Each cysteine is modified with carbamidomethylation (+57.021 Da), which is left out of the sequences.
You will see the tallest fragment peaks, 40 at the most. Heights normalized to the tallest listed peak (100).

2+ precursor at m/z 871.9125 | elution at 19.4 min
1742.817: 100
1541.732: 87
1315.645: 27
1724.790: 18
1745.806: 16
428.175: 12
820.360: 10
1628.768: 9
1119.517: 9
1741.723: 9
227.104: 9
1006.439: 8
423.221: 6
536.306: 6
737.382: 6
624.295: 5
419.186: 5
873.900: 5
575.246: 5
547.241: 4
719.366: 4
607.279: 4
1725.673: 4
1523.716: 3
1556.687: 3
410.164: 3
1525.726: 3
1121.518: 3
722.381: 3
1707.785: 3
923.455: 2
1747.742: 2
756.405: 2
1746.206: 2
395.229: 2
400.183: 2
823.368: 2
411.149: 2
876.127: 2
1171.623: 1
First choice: NSPEPVLWCIQDER
Match probability: 0.99
Elemental formula: C75H115N21O25S; Share of listed intensity explained: 80%; Bond coverage: 8 of 13; Residues whose order the peaks leave open: P3-E4, P5-V6, C9-I10, D12-R14
Assigned peaks: 227.10 internal PE | 400.18 a4 | 410.16 b4-H2O | 411.15 b4-NH3 | 419.19 y3 | 423.22 internal PEPV | 428.18 b4 | 536.31 internal PEPVL | 547.24 y4 | 624.30 b6 | 719.37 b7-H2O | 722.38 internal PEPVLW | 737.38 b7 | 820.36 y6 | 923.46 b8 | 1006.44 y7 | 1119.52 y8 | 1315.65 y10 | 1523.72 y12-H2O | 1541.73 y12 | 1628.77 y13 | 1742.82 parent

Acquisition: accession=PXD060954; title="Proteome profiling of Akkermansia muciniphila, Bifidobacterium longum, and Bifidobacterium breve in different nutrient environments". The sample derives from Akkermansia muciniphila ATCC BAA-835. The sample: strain: ATCC BAA-835; treatment: monoculture; medium: BHI base medium; material: cell pellet; time: 24 h. For digestion, trypsin was used. Data acquired on timsTOF Pro.